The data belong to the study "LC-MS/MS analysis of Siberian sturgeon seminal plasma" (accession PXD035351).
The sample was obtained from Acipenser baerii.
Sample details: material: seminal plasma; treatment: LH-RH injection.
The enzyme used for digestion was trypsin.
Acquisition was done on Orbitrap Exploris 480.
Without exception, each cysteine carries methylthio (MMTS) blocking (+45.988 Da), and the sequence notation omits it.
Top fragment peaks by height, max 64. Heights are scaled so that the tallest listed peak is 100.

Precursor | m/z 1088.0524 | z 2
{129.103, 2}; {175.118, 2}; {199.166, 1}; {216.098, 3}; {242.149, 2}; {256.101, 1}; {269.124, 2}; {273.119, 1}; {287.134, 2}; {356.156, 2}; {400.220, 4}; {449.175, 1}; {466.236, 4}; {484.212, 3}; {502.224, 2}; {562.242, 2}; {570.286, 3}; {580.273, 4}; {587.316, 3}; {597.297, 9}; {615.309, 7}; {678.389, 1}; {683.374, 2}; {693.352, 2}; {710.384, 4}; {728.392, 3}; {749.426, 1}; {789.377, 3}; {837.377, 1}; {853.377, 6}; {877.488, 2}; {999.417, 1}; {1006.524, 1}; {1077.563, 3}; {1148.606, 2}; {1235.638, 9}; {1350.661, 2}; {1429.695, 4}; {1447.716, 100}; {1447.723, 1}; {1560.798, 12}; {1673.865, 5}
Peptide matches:
- SQGTQLIPDSAAEQALVYQR - 99%
Molecular formula: C93H151N27O33
Calculated mass: 2174.0968 Da
Mass error: -3.0 ppm
Bonds covered: 15 of 19
Protein match: Glutathione S-transferase A (EOD39_0909, A0A444UK41)
Peak labels:
{129.103, 2} none; {175.118, 2} y1; {199.166, 1} none; {216.098, 3} b2; {242.149, 2} int QL; {256.101, 1} none; {269.124, 2} int QGT-H2O; {273.119, 1} b3; {287.134, 2} int QGT; {356.156, 2} b4-H2O; {400.220, 4} int GTQL; {449.175, 1} none; {466.236, 4} y3; {484.212, 3} b5-H2O; {502.224, 2} b5; {562.242, 2} none; {570.286, 3} none; {580.273, 4} none; {587.316, 3} a6; {597.297, 9} b6-H2O; {615.309, 7} b6; {678.389, 1} y5; {683.374, 2} none; {693.352, 2} none; {710.384, 4} b7-H2O; {728.392, 3} b7; {749.426, 1} y6; {789.377, 3} none; {837.377, 1} none; {853.377, 6} none; {877.488, 2} y7; {999.417, 1} none; {1006.524, 1} y8; {1077.563, 3} y9; {1148.606, 2} y10; {1235.638, 9} y11; {1350.661, 2} y12; {1429.695, 4} y13-H2O; {1447.716, 100} y13; {1447.723, 1} none; {1560.798, 12} y14; {1673.865, 5} y15